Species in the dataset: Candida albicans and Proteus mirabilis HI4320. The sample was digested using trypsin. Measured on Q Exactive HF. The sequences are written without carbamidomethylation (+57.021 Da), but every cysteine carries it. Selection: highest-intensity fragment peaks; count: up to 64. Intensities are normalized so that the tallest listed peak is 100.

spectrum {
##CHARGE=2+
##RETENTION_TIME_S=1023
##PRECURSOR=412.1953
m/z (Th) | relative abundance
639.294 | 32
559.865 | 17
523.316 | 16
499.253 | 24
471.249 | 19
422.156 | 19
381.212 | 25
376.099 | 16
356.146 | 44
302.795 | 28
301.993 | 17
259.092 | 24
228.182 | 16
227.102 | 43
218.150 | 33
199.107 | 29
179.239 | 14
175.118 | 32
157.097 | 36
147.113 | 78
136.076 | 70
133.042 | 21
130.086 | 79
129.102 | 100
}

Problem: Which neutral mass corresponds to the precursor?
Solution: The calculation (m/z − 1.00728) × 2 returns 822.376 Da.

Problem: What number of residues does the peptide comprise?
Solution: Residue count: 7.

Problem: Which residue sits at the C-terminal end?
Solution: That is lysine (K).

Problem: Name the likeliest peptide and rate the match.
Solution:
1. SPEEYAK - very likely, 90%

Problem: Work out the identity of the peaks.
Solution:
y1-H2O 129.102
y1-NH3 130.086
imm(Y) 136.076
y1 147.113
a2 157.097
PE-CO internal 199.107
y2 218.150
PE internal 227.102
EE internal 259.092
PEE internal 356.146
y3 381.212
EEY internal 422.156
y5 639.294

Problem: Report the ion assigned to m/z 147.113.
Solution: mz=147.113; ion=y1; description=the last residue (K), charge 1+

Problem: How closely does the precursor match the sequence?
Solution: Referenced to the computed m/z of 412.1953, the error is +0.1 ppm.